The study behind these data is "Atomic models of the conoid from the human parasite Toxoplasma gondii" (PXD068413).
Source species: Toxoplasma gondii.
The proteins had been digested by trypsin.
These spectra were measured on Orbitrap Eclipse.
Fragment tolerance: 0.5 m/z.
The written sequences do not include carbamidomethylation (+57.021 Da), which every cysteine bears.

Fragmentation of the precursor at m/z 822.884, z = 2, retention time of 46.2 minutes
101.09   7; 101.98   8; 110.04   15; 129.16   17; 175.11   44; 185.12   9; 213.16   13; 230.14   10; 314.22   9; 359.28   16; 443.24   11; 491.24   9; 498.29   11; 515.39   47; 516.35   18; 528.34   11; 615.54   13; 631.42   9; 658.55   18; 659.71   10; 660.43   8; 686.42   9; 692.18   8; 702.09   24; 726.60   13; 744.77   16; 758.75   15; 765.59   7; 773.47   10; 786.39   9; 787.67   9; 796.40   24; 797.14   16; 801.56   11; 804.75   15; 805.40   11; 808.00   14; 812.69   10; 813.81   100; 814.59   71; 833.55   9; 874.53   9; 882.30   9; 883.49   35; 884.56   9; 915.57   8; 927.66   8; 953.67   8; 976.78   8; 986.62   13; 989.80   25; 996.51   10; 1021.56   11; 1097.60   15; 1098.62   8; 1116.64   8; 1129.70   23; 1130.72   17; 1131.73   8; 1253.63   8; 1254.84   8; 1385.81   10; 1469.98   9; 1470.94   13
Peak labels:
m/z 491.24: y4
m/z 796.40: y7 +SAF
m/z 883.49: y8 +S
m/z 996.51: y9 +L
m/z 1097.60: y10 +T
m/z 758.75: y14++
m/z 129.16: y1-H2O
m/z 692.18: y6-NH3
m/z 213.16: b2-H2O
m/z 443.24: b4-H2O
m/z 631.42: b6-H2O
m/z 101.98: a1
m/z 813.81: parent-H2O++
m/z 884.56: y8 M+1
m/z 1098.62: y10 M+1
Putative peptide: ETETSTLSSAFSQEK
ID confidence: probable, 90%
Alternatives: none
Formula: C68H109N17O30
Calculated monoisotopic mass: 1643.7526 Da
Cleavages seen: 6 of 14
Stretches of unproven order: T2-S5, S9-F11, S12-K15